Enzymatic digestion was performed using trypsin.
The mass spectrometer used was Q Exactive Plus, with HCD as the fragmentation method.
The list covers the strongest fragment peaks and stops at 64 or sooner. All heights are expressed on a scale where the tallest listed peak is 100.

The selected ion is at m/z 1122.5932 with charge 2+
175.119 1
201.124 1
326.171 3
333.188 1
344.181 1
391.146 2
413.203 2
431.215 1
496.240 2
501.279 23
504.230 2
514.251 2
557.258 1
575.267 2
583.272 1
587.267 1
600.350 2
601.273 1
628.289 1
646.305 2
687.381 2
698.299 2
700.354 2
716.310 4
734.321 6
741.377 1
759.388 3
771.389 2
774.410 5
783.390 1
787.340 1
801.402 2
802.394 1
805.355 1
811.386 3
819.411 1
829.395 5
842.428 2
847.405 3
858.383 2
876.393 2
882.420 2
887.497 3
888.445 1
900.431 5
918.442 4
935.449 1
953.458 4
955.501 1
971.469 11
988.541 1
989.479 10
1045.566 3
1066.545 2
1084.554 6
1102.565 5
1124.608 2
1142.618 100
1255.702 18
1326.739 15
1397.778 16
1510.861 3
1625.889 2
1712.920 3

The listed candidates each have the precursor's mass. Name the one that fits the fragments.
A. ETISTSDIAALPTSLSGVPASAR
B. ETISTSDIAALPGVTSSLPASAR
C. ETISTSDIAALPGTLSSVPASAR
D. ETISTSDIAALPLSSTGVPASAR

C: ETISTSDIAALPGTLSSVPASAR.

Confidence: confident
Identified fragments:
175.119: y1
333.188: y3
501.279: y5
600.350: y6
687.381: y7
774.410: y8
887.497: y9
988.541: y10
1045.566: y11
1142.618: y12
1255.702: y13
1326.739: y14
1397.778: y15
1510.861: y16
1625.889: y17
1712.920: y18
344.181: b3
431.215: b4
734.321: b7
847.405: b8
918.442: b9
989.479: b10
1102.565: b11
1124.608: y12-H2O
326.171: b3-H2O
413.203: b4-H2O
514.251: b5-H2O
716.310: b7-H2O
829.395: b8-H2O
900.431: b9-H2O
971.469: b10-H2O
1084.554: b11-H2O
819.411: a8
201.124: internal-IS
391.146: internal-STSD